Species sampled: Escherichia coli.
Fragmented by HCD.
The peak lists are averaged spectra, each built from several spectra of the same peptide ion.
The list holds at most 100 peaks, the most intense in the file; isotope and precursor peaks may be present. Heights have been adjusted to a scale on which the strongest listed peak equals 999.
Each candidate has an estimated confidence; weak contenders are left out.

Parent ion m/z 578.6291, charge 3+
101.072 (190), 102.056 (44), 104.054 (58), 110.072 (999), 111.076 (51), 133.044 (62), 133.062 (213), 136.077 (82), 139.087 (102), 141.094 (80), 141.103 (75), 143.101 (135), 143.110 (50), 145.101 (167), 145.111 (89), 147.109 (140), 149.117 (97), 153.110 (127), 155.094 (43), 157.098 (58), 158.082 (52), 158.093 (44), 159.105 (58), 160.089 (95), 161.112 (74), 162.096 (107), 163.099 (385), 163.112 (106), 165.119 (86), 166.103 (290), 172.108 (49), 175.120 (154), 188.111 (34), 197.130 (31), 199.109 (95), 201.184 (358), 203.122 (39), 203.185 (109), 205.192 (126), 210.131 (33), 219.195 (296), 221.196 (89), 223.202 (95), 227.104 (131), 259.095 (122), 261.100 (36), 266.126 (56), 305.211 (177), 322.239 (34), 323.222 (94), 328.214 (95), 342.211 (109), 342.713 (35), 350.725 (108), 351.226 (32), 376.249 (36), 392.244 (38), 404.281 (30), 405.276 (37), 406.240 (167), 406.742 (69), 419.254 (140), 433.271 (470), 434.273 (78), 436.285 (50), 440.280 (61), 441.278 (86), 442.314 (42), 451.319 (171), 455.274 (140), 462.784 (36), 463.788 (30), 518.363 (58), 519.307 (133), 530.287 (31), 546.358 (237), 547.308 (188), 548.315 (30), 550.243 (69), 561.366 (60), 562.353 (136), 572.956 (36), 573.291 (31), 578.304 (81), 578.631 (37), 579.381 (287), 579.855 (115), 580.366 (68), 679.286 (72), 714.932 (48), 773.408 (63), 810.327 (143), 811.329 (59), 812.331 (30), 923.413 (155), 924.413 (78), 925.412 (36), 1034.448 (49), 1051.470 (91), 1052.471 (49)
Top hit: [iTRAQ8plex]-QIHQLMENC[Carbamidomethyl]TR
Conf.: 99%
Modified residues: an iTRAQ 8-plex tag on the N-terminus and carbamidomethylation on C9
Chemical formula: C64[13C]7H120N23[15N]O22S2
Monoisotopic mass: 1732.8656 Da
Explained intensity: 37%
Backbone bonds with an ion: 8 of 10
Protein match: DNA polymerase I (polA, P00582)
Location: 899-909
Species: Escherichia coli
Residues the ladder does not order: N8-T10
Labelled peaks:
y(1) 175.120
y(4) 550.243
y(5) 679.286
y(6) 810.327
y(7) 923.413
y(8) 1051.470
b(1) 433.271
b(2) 546.358
b(3)++ 342.211
b(4)++ 406.240
b(5)++ 462.784
y(1)-NH3 158.093
y(8)-NH3 1034.448
a(1) 405.276
a(2) 518.363
precursor-NH3+++ 572.956
precursor+++ 578.631
imm. Q 101.072
imm. E 102.056
imm. M 104.054
imm. H 110.072
imm. C(cam) 133.044
cleaved tag 305.211
imm. H isotope 111.076
b(3)++ isotope 342.713
b(4)++ isotope 406.742
b(1) isotope 434.273
precursor-NH3+++ isotope 573.291
y(6) isotope 811.329
y(6) 2nd isotope 812.331
y(7) isotope 924.413
y(7) 2nd isotope 925.412
y(8) isotope 1052.471